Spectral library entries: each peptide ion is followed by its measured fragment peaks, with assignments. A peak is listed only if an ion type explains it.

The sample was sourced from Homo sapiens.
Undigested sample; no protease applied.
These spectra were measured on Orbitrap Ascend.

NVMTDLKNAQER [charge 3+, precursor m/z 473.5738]
175.119 6 y1
186.124 41 a2
189.087 11 internal TD-CO
217.082 13 internal TD
348.123 9 internal MTD
503.258 11 y4
594.793 7 y10-NH3²⁺
617.301 38 y5
745.399 20 y6
858.478 36 y7
973.507 29 y8
1074.557 37 y9
1205.595 100 y10
Probability: 0.99